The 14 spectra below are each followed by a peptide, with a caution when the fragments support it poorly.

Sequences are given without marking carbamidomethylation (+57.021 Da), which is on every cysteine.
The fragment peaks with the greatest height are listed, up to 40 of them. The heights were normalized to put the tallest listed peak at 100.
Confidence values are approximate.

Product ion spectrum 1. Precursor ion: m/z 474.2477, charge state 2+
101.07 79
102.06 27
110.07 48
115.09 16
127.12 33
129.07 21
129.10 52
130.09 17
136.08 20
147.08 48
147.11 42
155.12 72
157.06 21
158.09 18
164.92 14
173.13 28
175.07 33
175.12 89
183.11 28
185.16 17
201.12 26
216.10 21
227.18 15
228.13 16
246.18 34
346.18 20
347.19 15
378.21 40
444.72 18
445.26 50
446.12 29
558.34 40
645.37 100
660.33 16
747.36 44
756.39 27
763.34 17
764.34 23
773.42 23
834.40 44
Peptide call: no peptide assigned

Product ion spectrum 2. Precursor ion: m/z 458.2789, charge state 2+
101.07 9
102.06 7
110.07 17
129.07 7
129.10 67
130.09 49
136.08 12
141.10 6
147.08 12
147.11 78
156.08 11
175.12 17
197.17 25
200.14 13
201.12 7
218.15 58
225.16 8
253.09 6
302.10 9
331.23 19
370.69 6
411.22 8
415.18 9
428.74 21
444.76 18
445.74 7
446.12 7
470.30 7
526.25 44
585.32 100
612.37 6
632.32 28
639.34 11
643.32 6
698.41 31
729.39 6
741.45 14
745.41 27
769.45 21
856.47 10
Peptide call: (ac)-KLVSDLAK
Probability correct: 85%
Other contenders: K(ac)LVSDLAK (confidence 15%)
PTMs: acetylation on the N-terminus; Elemental formula: C41H74N10O13; Share of listed intensity explained: 56%; Cleavages seen: 4 of 7
Ion assignments for the first candidate: y1-H2O+ 129.10, y1-NH3+ 130.09, y1+ 147.11, y2-H2O+ 200.14, y2-NH3+ 201.12, y2+ 218.15, y3+ 331.23, b4+ 470.30, b5+ 585.32, b6+ 698.41, a7+ 741.45, b7+ 769.45

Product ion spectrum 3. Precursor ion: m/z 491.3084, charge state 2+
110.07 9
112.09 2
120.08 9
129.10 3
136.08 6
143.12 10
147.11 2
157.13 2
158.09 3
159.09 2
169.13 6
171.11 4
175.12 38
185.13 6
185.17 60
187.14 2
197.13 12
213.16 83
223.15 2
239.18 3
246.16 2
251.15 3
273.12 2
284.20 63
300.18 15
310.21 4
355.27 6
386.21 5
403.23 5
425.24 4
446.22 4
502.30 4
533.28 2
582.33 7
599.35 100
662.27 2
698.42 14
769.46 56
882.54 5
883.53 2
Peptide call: unidentified

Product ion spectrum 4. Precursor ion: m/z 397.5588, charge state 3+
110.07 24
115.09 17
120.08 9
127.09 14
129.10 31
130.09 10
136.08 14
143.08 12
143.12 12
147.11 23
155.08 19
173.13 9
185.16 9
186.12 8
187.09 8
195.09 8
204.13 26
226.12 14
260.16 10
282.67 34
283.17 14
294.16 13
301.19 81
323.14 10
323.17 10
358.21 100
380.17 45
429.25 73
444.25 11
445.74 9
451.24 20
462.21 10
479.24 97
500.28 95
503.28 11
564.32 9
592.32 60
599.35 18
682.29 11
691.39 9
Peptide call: unidentified

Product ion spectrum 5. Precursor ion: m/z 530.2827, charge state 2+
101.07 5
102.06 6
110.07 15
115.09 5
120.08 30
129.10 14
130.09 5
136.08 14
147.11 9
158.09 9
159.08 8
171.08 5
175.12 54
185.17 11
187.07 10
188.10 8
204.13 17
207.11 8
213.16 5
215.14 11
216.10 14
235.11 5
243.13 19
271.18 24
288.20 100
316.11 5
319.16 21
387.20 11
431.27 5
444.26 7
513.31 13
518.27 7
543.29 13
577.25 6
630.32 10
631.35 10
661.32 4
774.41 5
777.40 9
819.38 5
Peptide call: not identified

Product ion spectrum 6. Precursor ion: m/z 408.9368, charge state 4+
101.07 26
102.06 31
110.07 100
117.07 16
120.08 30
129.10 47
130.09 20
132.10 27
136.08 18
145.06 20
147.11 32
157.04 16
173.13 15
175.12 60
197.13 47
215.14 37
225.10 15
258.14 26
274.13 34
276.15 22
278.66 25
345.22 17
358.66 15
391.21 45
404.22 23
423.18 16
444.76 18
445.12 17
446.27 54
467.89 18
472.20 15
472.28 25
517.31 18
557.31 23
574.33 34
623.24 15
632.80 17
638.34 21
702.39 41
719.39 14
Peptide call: no peptide assigned

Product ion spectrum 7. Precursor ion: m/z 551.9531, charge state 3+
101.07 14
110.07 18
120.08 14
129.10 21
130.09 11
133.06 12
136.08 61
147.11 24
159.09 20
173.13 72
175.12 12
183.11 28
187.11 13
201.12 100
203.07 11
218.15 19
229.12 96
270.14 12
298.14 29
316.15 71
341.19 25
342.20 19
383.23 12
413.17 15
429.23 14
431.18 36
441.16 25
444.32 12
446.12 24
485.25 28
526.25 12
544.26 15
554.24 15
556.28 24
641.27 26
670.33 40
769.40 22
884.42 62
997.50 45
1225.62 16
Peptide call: not identified

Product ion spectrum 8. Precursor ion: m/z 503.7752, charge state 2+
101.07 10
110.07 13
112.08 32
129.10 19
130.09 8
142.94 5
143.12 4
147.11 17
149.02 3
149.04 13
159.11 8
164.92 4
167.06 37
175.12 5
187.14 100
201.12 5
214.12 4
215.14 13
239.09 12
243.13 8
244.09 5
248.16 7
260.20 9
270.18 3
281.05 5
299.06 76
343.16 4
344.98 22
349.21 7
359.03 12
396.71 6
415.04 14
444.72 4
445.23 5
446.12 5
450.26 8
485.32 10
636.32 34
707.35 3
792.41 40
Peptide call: unassigned

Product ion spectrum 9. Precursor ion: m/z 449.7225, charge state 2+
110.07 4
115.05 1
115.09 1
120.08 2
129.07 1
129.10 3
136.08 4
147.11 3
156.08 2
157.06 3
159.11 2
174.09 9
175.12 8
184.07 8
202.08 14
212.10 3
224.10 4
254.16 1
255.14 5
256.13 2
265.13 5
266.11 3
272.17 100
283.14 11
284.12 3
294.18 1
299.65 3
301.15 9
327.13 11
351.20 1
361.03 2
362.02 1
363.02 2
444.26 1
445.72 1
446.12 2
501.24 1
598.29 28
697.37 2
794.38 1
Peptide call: unassigned

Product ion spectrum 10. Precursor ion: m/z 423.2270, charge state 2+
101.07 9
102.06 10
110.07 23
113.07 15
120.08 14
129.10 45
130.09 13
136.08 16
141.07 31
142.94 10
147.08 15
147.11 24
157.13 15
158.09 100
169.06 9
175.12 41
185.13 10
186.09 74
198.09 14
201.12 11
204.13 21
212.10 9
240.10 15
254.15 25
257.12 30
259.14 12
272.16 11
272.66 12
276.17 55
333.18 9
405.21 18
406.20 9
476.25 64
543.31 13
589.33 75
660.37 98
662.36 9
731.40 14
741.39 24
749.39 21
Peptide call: (ac)-AAAEQKGK with an M+1 precursor
Probability correct: 99%
Other contenders: none in contention
PTMs: acetylation on the N-terminus; Elemental formula: C35H61N11O13; Share of listed intensity explained: 30%; Cleavages seen: 5 of 7
Ion assignments: imm(Q) 101.07, imm(E) 102.06, y1-H2O+ 129.10, y1-NH3+ 130.09, y1+ 147.11, y2+ 204.13, y5+ 589.33, y6+ 660.37, y7+ 731.40

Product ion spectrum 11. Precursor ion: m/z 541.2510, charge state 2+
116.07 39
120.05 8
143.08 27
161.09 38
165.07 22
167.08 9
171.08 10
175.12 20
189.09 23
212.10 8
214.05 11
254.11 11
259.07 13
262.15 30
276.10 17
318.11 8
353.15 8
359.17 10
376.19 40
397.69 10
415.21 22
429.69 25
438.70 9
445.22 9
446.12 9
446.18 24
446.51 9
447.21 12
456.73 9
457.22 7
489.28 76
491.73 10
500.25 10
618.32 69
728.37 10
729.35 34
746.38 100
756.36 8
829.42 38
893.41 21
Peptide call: unknown

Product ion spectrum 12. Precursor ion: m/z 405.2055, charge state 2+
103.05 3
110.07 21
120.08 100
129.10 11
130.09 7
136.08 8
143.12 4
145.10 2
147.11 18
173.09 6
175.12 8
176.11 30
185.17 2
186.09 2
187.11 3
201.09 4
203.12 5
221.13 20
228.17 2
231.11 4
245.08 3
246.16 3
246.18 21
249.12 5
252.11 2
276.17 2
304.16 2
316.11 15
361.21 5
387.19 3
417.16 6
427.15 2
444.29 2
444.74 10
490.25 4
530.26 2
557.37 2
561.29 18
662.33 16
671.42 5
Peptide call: unidentified

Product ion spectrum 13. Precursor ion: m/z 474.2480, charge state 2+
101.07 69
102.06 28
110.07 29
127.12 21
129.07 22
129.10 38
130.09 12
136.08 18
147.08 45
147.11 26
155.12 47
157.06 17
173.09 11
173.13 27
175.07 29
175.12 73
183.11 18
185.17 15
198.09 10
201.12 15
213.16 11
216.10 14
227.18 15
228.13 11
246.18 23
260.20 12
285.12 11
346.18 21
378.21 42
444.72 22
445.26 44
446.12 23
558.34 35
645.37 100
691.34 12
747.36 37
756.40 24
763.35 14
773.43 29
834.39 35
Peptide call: (ac)-MAGSINRR with an M+1 precursor
Probability correct: 99%
Other contenders: none in contention
PTMs: acetylation on the N-terminus; Elemental formula: C37H67N15O12S; Share of listed intensity explained: 34%; Cleavages seen: 5 of 7
Ion assignments: y1+ 175.12, internal-AGS-H2O 198.09, internal-AGS 216.10, y7-H2O++ 378.21, y3+ 445.26, y4+ 558.34, y5+ 645.37, y7-NH3+ 756.40, y7+ 773.43

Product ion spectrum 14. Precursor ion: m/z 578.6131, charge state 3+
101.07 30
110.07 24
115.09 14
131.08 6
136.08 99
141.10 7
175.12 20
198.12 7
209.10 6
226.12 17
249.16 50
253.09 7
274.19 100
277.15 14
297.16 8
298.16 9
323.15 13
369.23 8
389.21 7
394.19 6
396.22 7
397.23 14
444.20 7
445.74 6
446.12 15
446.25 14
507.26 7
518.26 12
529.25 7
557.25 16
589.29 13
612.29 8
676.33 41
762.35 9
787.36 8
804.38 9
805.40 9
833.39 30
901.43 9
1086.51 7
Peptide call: not identified

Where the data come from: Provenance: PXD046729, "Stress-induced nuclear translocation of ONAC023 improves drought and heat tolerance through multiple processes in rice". The sample originates from Oryza sativa. The study asks how the rice NAC transcription factor ONAC023 is moved into the nucleus under drought and heat stress. Anti-FLAG immunoprecipitation followed by mass spectrometry was done on seedlings of a line overexpressing FLAG-tagged ONAC023 and on wild-type seedlings, after drought or heat stress, in two repeats, to find interacting proteins. Recorded on LTQ Orbitrap Velos.